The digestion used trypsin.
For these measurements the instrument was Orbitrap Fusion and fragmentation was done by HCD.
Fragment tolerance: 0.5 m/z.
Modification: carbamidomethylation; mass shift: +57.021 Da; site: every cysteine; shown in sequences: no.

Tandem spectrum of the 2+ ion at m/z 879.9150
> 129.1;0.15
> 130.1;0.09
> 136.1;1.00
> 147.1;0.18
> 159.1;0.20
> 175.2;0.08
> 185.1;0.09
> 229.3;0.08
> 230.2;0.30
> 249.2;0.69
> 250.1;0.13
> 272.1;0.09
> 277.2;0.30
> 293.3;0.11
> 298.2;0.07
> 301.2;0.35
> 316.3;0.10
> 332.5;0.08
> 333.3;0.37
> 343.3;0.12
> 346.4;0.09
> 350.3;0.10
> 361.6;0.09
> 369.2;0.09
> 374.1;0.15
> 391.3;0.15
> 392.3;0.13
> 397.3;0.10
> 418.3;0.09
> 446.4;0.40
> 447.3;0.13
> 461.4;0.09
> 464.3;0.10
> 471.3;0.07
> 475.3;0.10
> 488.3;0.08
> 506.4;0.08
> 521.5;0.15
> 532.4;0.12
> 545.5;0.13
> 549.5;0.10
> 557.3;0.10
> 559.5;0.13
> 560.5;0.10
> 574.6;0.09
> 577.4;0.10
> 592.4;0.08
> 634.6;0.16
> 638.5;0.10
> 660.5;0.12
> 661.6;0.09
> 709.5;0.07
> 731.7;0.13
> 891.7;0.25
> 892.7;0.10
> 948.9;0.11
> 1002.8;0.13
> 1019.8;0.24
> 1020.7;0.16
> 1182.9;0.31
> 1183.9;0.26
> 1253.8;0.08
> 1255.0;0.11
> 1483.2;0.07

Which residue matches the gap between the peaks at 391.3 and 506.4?
The gap amounts to 115.1; the matching residue is aspartate (D) at residue mass 115.0.

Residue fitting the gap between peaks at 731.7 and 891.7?
Delta = 160.0; match: cysteine (C) with carbamidomethylation (residue mass 160.0).

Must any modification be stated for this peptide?
No modifications to list.

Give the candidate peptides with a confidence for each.
YLNDAYQCADVIWK
Estimated confidence: confident

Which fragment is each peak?
y1-H2O 129.1, y1 147.1, immonium W 159.1, a2 249.2, b2 277.2, y2-NH3 316.3, y2 333.3, b3 391.3, y3 446.4, y3 13C 447.3, b4-H2O 488.3, b4 506.4, y4 545.5, a5 549.5, b5-H2O 559.5, b5 577.4, y5 660.5, y6 731.7, y7 891.7, y7 13C 892.7, y8 1019.8, y8 13C 1020.7, y9 1182.9, y9 13C 1183.9, y10 1253.8

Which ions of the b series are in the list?
b2, b3, b4 and b5.